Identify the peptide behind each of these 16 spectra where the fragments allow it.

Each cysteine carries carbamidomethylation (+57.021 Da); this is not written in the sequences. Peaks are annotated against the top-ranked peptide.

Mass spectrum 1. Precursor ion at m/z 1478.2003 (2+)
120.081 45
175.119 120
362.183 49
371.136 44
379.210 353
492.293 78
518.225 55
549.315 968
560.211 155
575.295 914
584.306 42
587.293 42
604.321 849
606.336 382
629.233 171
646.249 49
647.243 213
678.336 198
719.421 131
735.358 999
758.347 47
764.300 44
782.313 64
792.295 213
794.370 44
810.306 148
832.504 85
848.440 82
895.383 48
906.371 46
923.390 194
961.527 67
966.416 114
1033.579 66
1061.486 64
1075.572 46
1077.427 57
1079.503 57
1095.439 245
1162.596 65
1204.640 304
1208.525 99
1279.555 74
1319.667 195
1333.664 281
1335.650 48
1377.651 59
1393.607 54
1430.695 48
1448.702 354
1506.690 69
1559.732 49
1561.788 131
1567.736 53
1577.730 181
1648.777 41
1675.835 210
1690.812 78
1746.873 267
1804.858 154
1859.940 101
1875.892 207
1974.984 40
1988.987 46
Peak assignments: no assignments
Putative peptide: unknown

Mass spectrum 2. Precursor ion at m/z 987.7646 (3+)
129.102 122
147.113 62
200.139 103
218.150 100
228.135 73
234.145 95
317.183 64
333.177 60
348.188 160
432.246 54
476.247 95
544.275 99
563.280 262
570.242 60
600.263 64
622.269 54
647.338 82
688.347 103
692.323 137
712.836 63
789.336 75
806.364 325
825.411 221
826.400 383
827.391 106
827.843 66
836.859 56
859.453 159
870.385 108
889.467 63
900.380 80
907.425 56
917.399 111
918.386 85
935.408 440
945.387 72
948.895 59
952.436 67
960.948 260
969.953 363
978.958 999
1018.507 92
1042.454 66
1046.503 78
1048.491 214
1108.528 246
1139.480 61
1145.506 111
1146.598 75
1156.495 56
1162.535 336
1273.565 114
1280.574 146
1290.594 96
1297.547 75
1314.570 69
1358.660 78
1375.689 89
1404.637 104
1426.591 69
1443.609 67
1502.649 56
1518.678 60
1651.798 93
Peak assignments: [(147.113, "y1 +K"), (234.145, "y2 +S"), (348.188, "y3 +N"), (476.247, "y4 +Q"), (563.280, "y5 +S"), (692.323, "y6 +E"), (806.364, "y7 +N"), (935.408, "y8 +E"), (1048.491, "y9 +L"), (1162.535, "y10 +N"), (1290.594, "y11 +Q"), (1404.637, "y12 +N"), (1518.678, "y13 +N"), (1042.454, "b9"), (1156.495, "b10 +N"), (622.269, "b11++ +S"), (1314.570, "b12 +A"), (1443.609, "b13 +E"), (900.380, "b16++ +NNQ"), (129.102, "y1-H2O"), (789.336, "y7-NH3"), (917.399, "y8-H2O"), (918.386, "y8-NH3"), (1145.506, "y10-NH3"), (1273.565, "y11-NH3"), (827.843, "b15-NH3++"), (948.895, "b17-NH3++"), (200.139, "internal NL-CO"), (228.135, "internal NL")]
Putative peptide: [Acetyl]-KTNSHTN[Deamidated]SENSAENNQNLENESQNSK (low); or [Acetyl]-KTN[Deamidated]SHTNSENSAENNQNLENESQNSK (very low); or [Acetyl]-KTNSHTNSEN[Deamidated]SAENNQNLENESQNSK (very low)

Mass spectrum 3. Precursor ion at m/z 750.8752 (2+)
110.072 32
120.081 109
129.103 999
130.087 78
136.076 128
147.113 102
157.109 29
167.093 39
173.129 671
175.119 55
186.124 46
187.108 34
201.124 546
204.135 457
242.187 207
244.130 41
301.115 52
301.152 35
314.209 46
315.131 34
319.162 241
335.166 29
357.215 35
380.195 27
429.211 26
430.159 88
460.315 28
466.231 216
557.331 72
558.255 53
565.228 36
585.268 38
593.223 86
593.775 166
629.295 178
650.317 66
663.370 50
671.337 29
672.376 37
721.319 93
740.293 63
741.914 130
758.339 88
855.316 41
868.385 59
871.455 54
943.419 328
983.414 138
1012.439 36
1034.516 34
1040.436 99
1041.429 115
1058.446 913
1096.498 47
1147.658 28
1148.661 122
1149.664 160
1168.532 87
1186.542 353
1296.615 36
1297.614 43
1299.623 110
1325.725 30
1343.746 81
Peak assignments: [(147.113, "y1 +K"), (204.135, "y2 +G"), (319.162, "y3 +D"), (466.231, "y4 +F"), (629.295, "y5 +Y"), (758.339, "y6 +E"), (943.419, "y8 +GQ"), (1058.446, "y9 +N[Deamidated]"), (1186.542, "y10 +K"), (593.775, "y10++"), (1299.623, "y11 +I"), (650.317, "y11++"), (201.124, "b2 +SI"), (314.209, "b3 +I"), (557.331, "b5 +KN[Deamidated]"), (871.455, "b8 +GQE"), (1034.516, "b9 +Y"), (1296.615, "b11 +FD"), (129.103, "y1-H2O"), (130.087, "y1-NH3"), (186.124, "y2-H2O"), (187.108, "y2-NH3"), (301.152, "y3-H2O"), (868.385, "y7-H2O"), (1040.436, "y9-H2O"), (1168.532, "y10-H2O"), (173.129, "a2"), (242.187, "internal IK"), (244.130, "internal KN[Deamidated]"), (301.115, "internal N[Deamidated]GQ"), (315.131, "internal GQE"), (357.215, "internal IKN[Deamidated]"), (429.211, "internal KN[Deamidated]GQ"), (430.159, "internal N[Deamidated]GQE"), (120.081, "imm F"), (136.076, "imm Y"), (1041.429, "y9-H2O isotope"), (1297.614, "b11 isotope")]
Putative peptide: SIIKN[Deamidated]GQEYFDGK via the M+1 peak (very high)
Calculated monoisotopic mass: 1498.7304 Da

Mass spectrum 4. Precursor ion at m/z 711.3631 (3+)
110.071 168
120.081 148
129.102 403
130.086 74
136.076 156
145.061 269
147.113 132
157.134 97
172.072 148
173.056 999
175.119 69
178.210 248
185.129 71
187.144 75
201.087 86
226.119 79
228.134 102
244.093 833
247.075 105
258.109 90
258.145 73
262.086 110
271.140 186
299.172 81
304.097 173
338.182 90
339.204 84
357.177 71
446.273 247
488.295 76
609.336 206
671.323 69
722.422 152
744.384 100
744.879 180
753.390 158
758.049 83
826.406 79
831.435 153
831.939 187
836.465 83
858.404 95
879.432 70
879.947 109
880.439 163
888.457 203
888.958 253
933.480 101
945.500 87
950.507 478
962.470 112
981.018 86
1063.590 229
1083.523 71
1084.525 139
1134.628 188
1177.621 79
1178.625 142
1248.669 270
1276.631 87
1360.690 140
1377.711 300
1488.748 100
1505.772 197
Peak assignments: [(147.113, "y1 +K"), (446.273, "y4 +GNK"), (609.336, "y5 +Y"), (722.422, "y6 +L"), (836.465, "y7 +N"), (950.507, "y8 +N"), (1063.590, "y9 +I"), (1134.628, "y10 +A"), (1248.669, "y11 +N"), (1377.711, "y12 +E"), (1505.772, "y13 +Q"), (753.390, "y13++"), (831.435, "y15++ +GV"), (981.018, "y18++ +ALN[Deamidated]"), (129.102, "y1-H2O"), (130.086, "y1-NH3"), (933.480, "y8-NH3"), (1360.690, "y12-NH3"), (1488.748, "y13-NH3"), (744.384, "y13-H2O++"), (744.879, "y13-NH3++"), (879.947, "y16-H2O++"), (880.439, "y16-NH3++"), (145.061, "internal N[Deamidated]G-CO"), (157.134, "internal AL-CO"), (172.072, "internal GN"), (173.056, "internal N[Deamidated]G"), (185.129, "internal AL"), (228.134, "internal VQ"), (244.093, "internal EN"), (258.109, "internal QE"), (299.172, "internal NAI"), (357.177, "internal VQE"), (136.076, "imm Y"), (831.939, "y15++ isotope")]
Putative peptide: [Acetyl]-EALN[Deamidated]GVQENAINNLYGNKK (moderate); or [Acetyl]-EALNGVQENAINNLYGNKK via the M+1 peak (very low)

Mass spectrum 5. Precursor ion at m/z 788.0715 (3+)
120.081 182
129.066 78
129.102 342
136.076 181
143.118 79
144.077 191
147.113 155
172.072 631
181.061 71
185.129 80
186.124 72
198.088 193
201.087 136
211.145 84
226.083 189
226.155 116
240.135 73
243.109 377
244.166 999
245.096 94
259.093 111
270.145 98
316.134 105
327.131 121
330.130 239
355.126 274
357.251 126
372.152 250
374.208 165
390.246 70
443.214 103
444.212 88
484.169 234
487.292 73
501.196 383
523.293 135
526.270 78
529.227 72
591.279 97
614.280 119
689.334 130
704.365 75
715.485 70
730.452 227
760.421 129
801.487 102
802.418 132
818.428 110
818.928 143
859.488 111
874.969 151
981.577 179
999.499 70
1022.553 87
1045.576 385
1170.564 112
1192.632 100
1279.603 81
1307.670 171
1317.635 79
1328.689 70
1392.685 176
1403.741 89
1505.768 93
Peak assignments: [(147.113, "y1 +K"), (244.166, "y2 +P"), (357.251, "y3 +I"), (730.452, "y6 +PLY"), (801.487, "y7 +A"), (1045.576, "y9 +PM[Oxidation]"), (523.293, "y9++"), (1192.632, "y10 +F"), (1307.670, "y11 +D"), (818.428, "y14++ +AEK"), (874.969, "y15++ +I"), (1170.564, "b10"), (1317.635, "b11 +F"), (129.102, "y1-H2O"), (226.155, "y2-H2O"), (981.577, "y9-CH4SO"), (185.129, "internal IA"), (201.087, "internal AE"), (211.145, "internal PL"), (245.096, "internal PM[Oxidation]"), (259.093, "internal EE"), (316.134, "internal PM[Oxidation]A"), (330.130, "internal AEE"), (374.208, "internal PLY"), (390.246, "internal LYI"), (443.214, "internal AEEI"), (444.212, "internal AEKD"), (487.292, "internal PLYI"), (526.270, "internal PM[Oxidation]APL"), (689.334, "internal PM[Oxidation]APLY"), (120.081, "imm F"), (136.076, "imm Y"), (818.928, "y14++ isotope")]
Putative peptide: [Acetyl]-Q[Deamidated]AEEIIAEKDFPM[Oxidation]APLYIPK (high)
Calculated monoisotopic mass: 2361.1814 Da

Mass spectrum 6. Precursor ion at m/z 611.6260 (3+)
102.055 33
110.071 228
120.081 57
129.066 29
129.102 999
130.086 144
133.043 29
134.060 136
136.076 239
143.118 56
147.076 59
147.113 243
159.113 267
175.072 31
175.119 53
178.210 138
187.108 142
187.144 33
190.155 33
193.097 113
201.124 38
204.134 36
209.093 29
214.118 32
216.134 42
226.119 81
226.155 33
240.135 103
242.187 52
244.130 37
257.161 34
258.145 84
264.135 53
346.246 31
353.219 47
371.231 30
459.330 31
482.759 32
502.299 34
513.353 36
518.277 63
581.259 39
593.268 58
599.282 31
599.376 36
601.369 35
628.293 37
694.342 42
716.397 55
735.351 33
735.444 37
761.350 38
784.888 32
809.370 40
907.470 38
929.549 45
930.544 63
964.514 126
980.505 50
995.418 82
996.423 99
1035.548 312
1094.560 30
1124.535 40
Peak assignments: no assignments
Putative peptide: unknown

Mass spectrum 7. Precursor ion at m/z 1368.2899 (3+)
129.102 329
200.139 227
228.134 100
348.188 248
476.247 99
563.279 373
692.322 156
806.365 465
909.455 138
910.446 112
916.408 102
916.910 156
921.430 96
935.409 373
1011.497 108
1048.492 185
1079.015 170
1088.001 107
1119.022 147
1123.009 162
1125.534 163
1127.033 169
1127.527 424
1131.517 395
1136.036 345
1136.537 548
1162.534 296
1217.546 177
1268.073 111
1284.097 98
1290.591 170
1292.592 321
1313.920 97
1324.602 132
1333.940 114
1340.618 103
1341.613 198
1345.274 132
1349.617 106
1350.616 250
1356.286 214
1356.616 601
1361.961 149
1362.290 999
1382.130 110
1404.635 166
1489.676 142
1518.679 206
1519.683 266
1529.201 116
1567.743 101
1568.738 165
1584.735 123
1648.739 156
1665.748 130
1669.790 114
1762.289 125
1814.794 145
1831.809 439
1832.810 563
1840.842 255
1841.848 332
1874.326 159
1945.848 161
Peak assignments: [(348.188, "y3 +NSK"), (476.247, "y4 +Q"), (563.279, "y5 +S"), (692.322, "y6 +E"), (806.365, "y7 +N"), (935.409, "y8 +E"), (1048.492, "y9 +L"), (1162.534, "y10 +N"), (1290.591, "y11 +Q"), (1404.635, "y12 +N"), (1518.679, "y13 +N"), (1831.809, "y16 +PSE"), (916.408, "y16++"), (1945.848, "y17 +N"), (1088.001, "y19++ +TK"), (1131.517, "y20++ +S"), (1217.546, "y22++ +GN[Deamidated]"), (1268.073, "y23++ +T"), (1324.602, "y24++ +L"), (1489.676, "y27++ +SEN"), (1665.748, "y30++ +HTN"), (1874.326, "y34++"), (1292.592, "y35+++ +K"), (228.134, "b2 +NL"), (910.446, "b8"), (1011.497, "b9 +T"), (1125.534, "b10 +N"), (1341.613, "b12 +SE"), (1568.738, "b14 +NL"), (1669.790, "b15 +T"), (1841.848, "b17 +GN[Deamidated]"), (921.430, "b17++"), (1136.537, "b21++"), (1584.735, "b29++"), (129.102, "y1-H2O"), (1814.794, "y16-NH3"), (1079.015, "y19-H2O++"), (1123.009, "y20-NH3++"), (1127.527, "b21-H2O++"), (1284.097, "b24-H2O++"), (1519.683, "b28-NH3++"), (1762.289, "b32-NH3++"), (200.139, "a2"), (1362.290, "parent-H2O+++"), (916.910, "y16++ isotope"), (1832.810, "y16 isotope")]
Putative peptide: NLKN[Deamidated]TSNHTNSENLTGN[Deamidated]STKNPSENNQNLENESQNSK (low); or NLKNTSN[Deamidated]HTNSENLTGN[Deamidated]STKNPSENNQNLENESQNSK (very low); or NLKNTSNHTN[Deamidated]SENLTGN[Deamidated]STKNPSENNQNLENESQNSK (very low)

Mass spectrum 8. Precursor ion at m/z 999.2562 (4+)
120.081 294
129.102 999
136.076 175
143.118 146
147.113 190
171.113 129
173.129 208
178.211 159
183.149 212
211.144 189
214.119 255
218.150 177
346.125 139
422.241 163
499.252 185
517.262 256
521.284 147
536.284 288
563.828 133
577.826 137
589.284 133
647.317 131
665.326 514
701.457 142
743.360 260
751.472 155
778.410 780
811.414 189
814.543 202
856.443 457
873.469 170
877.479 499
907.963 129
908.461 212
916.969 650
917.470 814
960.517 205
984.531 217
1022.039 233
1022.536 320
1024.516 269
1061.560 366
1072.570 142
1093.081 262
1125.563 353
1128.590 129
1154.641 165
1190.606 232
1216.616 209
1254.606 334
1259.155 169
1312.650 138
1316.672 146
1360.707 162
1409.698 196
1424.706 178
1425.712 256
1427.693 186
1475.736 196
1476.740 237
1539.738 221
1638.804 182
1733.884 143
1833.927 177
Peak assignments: no assignments
Putative peptide: not identified

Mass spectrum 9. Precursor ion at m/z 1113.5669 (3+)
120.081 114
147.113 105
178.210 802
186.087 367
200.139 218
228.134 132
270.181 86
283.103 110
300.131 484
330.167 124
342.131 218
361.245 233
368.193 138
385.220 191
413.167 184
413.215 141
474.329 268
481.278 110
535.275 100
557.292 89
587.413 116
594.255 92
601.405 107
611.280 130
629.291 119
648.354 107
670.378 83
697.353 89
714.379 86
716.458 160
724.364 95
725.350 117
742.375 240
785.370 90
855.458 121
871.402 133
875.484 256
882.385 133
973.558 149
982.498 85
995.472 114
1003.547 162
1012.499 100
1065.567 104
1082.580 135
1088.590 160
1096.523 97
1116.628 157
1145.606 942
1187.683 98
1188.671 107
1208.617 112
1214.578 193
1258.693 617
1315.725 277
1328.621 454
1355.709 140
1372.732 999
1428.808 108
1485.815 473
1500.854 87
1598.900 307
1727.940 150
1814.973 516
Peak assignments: no assignments
Putative peptide: unknown

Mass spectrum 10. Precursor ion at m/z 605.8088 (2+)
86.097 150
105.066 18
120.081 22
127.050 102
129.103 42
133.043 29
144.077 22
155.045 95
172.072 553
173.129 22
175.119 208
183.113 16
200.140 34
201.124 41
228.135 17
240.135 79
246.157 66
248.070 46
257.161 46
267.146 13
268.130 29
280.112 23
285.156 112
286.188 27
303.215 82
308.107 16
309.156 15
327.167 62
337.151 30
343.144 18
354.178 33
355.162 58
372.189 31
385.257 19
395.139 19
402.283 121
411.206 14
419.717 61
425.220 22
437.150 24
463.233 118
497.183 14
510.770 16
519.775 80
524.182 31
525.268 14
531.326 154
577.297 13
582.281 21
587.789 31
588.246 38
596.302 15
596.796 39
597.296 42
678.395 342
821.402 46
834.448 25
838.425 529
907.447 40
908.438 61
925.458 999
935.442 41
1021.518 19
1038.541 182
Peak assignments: [(175.119, "y1 +R"), (303.215, "y2 +K"), (402.283, "y3 +V"), (531.326, "y4 +E"), (678.395, "y5 +F"), (838.425, "y6 +C"), (419.717, "y6++"), (925.458, "y7 +S"), (463.233, "y7++"), (1038.541, "y8 +L"), (519.775, "y8++"), (172.072, "b2 +GN"), (285.156, "b3 +L"), (372.189, "b4 +S"), (286.188, "y2-NH3"), (385.257, "y3-NH3"), (821.402, "y6-NH3"), (411.206, "y6-NH3++"), (907.447, "y7-H2O"), (908.438, "y7-NH3"), (1021.518, "y8-NH3"), (510.770, "y8-H2O++"), (155.045, "b2-NH3"), (267.146, "b3-H2O"), (268.130, "b3-NH3"), (354.178, "b4-H2O"), (355.162, "b4-NH3"), (144.077, "a2"), (257.161, "a3"), (596.302, "parent-H2O++"), (596.796, "parent-NH3++"), (173.129, "internal LS-CO"), (183.113, "internal LS-H2O"), (200.140, "internal NL-CO"), (201.124, "internal LS"), (228.135, "internal NL"), (248.070, "internal SC"), (280.112, "internal CF-CO"), (308.107, "internal CF"), (395.139, "internal SCF"), (437.150, "internal CFE"), (524.182, "internal SCFE"), (86.097, "imm L/I"), (120.081, "imm F"), (133.043, "imm C(cam)"), (597.296, "parent-NH3++ isotope")]
Putative peptide: GNLSCFEVKR via the M+1 peak (very high)
Calculated monoisotopic mass: 1208.5972 Da

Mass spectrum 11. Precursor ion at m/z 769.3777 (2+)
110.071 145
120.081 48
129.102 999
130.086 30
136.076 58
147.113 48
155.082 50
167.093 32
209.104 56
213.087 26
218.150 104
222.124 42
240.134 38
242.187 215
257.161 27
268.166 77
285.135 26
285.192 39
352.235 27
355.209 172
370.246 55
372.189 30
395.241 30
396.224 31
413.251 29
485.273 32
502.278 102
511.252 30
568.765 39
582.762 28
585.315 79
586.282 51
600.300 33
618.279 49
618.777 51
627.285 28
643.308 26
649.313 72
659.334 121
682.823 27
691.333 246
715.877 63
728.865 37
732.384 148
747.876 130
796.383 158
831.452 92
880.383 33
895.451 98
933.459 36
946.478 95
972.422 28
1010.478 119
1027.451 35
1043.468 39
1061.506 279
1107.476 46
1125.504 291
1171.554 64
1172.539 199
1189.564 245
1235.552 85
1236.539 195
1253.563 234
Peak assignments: [(147.113, "y1 +K"), (218.150, "y2 +A"), (355.209, "y3 +H"), (502.278, "y4 +F"), (649.313, "y5 +M[Oxidation]"), (796.383, "y6 +F"), (895.451, "y7 +V"), (1010.478, "y8 +D"), (1125.504, "y9 +D"), (1253.563, "y10 +Q"), (627.285, "y10++"), (691.333, "y11++ +K"), (129.102, "y1-H2O"), (130.086, "y1-NH3"), (585.315, "y5-CH4SO"), (732.384, "y6-CH4SO"), (831.452, "y7-CH4SO"), (946.478, "y8-CH4SO"), (1061.506, "y9-CH4SO"), (1189.564, "y10-CH4SO"), (1235.552, "y10-H2O"), (1236.539, "y10-NH3"), (618.279, "y10-H2O++"), (618.777, "y10-NH3++"), (659.334, "y11-CH4SO++"), (682.823, "y11-NH3++"), (372.189, "internal KQD"), (110.071, "imm H"), (120.081, "imm F")]
Putative peptide: [Acetyl]-LKQDDVFM[Oxidation]FHAK via the M+1 peak (very high)
Calculated monoisotopic mass: 1535.7443 Da

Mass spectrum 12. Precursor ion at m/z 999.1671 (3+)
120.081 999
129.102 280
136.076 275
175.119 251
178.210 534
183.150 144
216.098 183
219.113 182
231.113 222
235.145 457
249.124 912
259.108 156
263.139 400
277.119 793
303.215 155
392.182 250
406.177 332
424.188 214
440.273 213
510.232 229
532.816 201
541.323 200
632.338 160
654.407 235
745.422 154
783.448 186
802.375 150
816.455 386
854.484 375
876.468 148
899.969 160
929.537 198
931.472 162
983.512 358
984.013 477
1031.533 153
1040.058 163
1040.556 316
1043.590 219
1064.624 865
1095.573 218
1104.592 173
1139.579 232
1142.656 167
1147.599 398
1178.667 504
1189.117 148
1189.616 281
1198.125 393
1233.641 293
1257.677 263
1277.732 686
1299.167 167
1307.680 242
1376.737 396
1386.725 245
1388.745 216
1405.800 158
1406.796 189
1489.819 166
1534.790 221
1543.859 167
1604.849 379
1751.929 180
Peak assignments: no assignments
Putative peptide: none found

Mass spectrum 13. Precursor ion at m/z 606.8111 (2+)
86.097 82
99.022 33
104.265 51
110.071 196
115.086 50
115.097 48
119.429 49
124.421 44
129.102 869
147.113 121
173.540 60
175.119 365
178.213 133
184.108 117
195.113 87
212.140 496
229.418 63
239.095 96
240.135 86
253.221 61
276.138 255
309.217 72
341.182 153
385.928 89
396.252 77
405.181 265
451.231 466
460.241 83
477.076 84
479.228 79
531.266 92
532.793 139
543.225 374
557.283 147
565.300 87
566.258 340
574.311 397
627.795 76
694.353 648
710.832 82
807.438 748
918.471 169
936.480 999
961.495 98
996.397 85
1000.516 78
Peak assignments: [(175.119, "y1 +R"), (451.231, "y3 +FE"), (566.258, "y4 +D"), (694.353, "y5 +K"), (807.438, "y6 +I"), (936.480, "y7 +E"), (532.793, "y8++ +K"), (276.138, "b2 +M[Oxidation]K"), (405.181, "b3 +E"), (918.471, "y7-H2O"), (212.140, "b2-CH4SO"), (341.182, "b3-CH4SO"), (574.311, "parent-CH4SO++"), (86.097, "imm L/I")]
Putative peptide: M[Oxidation]KEIKDFER via the M+1 peak (very high)
Calculated monoisotopic mass: 1210.6016 Da

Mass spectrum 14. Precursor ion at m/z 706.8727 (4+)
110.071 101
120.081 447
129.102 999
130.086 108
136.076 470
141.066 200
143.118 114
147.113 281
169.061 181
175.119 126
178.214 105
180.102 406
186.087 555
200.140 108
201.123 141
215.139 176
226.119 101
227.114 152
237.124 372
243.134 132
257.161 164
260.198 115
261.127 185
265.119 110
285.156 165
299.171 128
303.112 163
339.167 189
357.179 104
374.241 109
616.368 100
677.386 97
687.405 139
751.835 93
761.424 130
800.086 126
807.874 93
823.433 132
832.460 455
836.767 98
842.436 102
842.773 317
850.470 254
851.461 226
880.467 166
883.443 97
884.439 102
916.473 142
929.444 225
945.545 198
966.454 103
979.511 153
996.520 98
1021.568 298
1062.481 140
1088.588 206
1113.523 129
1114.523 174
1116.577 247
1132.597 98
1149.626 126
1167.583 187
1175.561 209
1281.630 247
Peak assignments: [(147.113, "y1 +K"), (260.198, "y2 +L"), (374.241, "y3 +N"), (616.368, "y5 +IE"), (687.405, "y6 +A"), (850.470, "y7 +Y"), (979.511, "y8 +E"), (1167.583, "y10 +ST"), (1281.630, "y11 +N"), (823.433, "y21+++"), (842.436, "y22+++ +G"), (186.087, "b2 +AN"), (299.171, "b3 +L"), (129.102, "y1-H2O"), (130.086, "y1-NH3"), (832.460, "y7-H2O"), (1116.577, "y19-H2O++"), (169.061, "b2-NH3"), (339.167, "b4-NH3"), (285.156, "internal NLG"), (357.179, "internal IEN"), (120.081, "imm F"), (136.076, "imm Y"), (842.773, "y22+++ isotope"), (851.461, "y7 isotope")]
Putative peptide: ANLGAFQNRLESIKNSTEYAIENLK via the M+1 peak (high)
Calculated monoisotopic mass: 2822.4563 Da

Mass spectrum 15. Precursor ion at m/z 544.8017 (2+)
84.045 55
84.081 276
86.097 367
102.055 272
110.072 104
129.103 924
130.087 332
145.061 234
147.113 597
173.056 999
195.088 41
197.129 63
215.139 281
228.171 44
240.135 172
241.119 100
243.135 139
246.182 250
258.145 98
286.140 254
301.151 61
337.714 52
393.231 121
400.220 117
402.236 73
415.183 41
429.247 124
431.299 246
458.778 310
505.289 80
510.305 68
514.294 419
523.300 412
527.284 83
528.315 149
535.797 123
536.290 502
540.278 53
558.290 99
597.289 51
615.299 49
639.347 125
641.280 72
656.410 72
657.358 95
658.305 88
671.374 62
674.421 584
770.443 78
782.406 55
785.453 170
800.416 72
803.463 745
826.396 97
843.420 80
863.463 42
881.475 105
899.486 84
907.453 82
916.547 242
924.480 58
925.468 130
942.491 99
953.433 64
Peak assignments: [(147.113, "y1 +K"), (246.182, "y2 +V"), (431.299, "y4 +GK"), (674.421, "y6 +KD"), (337.714, "y6++"), (803.463, "y7 +E"), (402.236, "y7++"), (916.547, "y8 +I"), (458.778, "y8++"), (129.103, "y1-H2O"), (130.087, "y1-NH3"), (228.171, "y2-H2O"), (528.315, "y5-H2O"), (656.410, "y6-H2O"), (785.453, "y7-H2O"), (393.231, "y7-H2O++"), (301.151, "internal KDG"), (400.220, "internal DGKV"), (429.247, "internal KDGK"), (84.045, "imm E-H2O"), (84.081, "imm K-NH3"), (86.097, "imm L/I"), (102.055, "imm E")]
Putative peptide: [Acetyl]-EIEKDGKVK via the M+1 peak (high)
Calculated monoisotopic mass: 1086.5921 Da

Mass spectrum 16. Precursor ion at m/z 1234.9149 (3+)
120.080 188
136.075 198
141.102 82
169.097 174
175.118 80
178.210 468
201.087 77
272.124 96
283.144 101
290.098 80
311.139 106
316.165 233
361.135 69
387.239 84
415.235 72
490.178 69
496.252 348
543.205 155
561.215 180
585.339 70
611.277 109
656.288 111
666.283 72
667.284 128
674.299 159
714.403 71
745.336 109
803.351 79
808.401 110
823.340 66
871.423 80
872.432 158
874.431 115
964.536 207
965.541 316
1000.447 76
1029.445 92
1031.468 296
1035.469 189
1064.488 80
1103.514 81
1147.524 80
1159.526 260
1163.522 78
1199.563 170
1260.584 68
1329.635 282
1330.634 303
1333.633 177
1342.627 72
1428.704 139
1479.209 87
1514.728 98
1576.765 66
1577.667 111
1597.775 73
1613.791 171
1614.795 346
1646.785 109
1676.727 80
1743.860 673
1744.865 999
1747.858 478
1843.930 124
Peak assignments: no assignments
Putative peptide: no peptide assigned

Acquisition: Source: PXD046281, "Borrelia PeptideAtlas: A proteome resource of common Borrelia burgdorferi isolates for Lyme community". The origin of the sample is Borreliella burgdorferi.